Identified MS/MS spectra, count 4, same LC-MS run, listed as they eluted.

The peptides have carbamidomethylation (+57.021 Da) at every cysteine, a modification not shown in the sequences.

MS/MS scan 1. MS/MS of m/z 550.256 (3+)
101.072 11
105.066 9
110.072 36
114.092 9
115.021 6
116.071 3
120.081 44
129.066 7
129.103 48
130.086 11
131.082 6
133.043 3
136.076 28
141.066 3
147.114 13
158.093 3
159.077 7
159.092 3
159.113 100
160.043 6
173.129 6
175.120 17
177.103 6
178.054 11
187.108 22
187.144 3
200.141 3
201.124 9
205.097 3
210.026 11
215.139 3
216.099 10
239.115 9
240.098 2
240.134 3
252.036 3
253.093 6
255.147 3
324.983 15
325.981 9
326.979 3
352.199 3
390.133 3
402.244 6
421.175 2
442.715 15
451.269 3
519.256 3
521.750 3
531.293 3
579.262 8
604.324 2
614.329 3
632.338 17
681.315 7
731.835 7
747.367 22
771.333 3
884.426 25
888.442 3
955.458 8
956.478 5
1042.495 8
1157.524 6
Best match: SVTGFDSAHDTERNL
Estimated probability: 0.99
Bond coverage: 10 of 14
Species: Homo sapiens
Precursor neutral mass: 1647.746 Da
Peak assignments: 402.244 -> y3, 531.293 -> y4, 632.338 -> y5, 747.367 -> y6, 884.426 -> y7, 442.715 -> y7^2+, 955.458 -> y8, 1042.495 -> y9, 521.750 -> y9^2+, 1157.524 -> y10, 579.262 -> y10^2+, 681.315 -> y12^2+, 731.835 -> y13^2+, 187.108 -> b2, 114.092 -> y1-H2O, 614.329 -> y5-H2O, 159.113 -> a2, 131.082 -> int. TG-CO, 141.066 -> int. TG-H2O, 159.077 -> int. TG, 173.129 -> int. VT-CO, 177.103 -> int. GF-CO, 201.124 -> int. VT, 205.097 -> int. GF, 253.093 -> int. HD, 421.175 -> int. TGFD, 110.072 -> Imm-H, 120.081 -> Imm-F

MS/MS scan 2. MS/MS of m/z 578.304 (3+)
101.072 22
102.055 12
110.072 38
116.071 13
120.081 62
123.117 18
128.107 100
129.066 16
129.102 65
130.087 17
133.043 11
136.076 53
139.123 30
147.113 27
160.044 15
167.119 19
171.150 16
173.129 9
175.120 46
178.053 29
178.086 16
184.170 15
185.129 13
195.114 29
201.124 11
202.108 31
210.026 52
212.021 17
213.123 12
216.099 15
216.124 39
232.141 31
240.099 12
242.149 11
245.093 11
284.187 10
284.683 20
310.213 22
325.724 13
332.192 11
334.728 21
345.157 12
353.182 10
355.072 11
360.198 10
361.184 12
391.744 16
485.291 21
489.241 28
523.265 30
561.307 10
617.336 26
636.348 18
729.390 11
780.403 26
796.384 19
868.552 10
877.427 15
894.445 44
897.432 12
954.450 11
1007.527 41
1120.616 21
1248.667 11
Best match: [+42.0106]-LGGSQQLLNYKQEGR
Estimated probability: 0.99
Bond coverage: 11 of 14
Species: Homo sapiens
Precursor neutral mass: 1731.890 Da
Peak assignments: 175.120 -> y1, 232.141 -> y2, 361.184 -> y3, 489.241 -> y4, 617.336 -> y5, 780.403 -> y6, 894.445 -> y7, 1007.527 -> y8, 1120.616 -> y9, 1248.667 -> y10, 213.123 -> b2, 877.427 -> y7-NH3, 195.114 -> b2-H2O, 128.107 -> a1, 185.129 -> a2, 242.149 -> a3, 101.072 -> Imm-Q, 102.055 -> Imm-E, 136.076 -> Imm-Y

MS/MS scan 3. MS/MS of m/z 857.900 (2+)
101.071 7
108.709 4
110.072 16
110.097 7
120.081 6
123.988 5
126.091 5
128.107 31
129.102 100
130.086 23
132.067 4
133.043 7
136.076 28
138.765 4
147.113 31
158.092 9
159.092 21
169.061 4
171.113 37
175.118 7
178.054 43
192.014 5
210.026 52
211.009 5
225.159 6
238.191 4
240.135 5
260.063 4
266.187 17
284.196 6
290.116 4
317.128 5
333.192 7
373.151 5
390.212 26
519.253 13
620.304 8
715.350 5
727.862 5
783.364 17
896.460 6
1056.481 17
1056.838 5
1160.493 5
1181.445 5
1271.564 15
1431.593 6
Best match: [+42.0106]-LKCNTCIYTEGWK
Estimated probability: 0.99
Bond coverage: 10 of 12
Species: Homo sapiens
Precursor neutral mass: 1713.785 Da
Peak assignments: 147.113 -> y1, 333.192 -> y2, 390.212 -> y3, 519.253 -> y4, 620.304 -> y5, 783.364 -> y6, 896.460 -> y7, 1056.481 -> y8, 1271.564 -> y10, 1431.593 -> y11, 284.196 -> b2, 129.102 -> y1-H2O, 130.086 -> y1-NH3, 266.187 -> b2-H2O, 128.107 -> a1, 373.151 -> int. EGW, 133.043 -> Imm-C(cam), 136.076 -> Imm-Y, 159.092 -> Imm-W

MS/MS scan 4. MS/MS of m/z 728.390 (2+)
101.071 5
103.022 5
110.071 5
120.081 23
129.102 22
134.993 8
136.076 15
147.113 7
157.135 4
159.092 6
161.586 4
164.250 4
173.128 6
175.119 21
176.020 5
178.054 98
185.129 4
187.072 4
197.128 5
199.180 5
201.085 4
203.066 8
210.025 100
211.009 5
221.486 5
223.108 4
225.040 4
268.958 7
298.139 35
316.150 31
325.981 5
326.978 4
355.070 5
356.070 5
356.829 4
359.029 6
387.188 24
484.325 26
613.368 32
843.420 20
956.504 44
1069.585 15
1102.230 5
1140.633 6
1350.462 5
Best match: N[+0.9840]SLAILDDEPVIR
Estimated probability: 0.99
Bond coverage: 7 of 12
Species: Homo sapiens
Precursor neutral mass: 1454.765 Da
Peak assignments: 175.119 -> y1, 484.325 -> y4, 613.368 -> y5, 956.504 -> y8, 1069.585 -> y9, 1140.633 -> y10, 203.066 -> b2, 316.150 -> b3, 387.188 -> b4, 298.139 -> b3-H2O

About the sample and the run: Sample species: Homo sapiens. Conditions of this sample: material: ejaculated spermatozoa. Fragmented by HCD.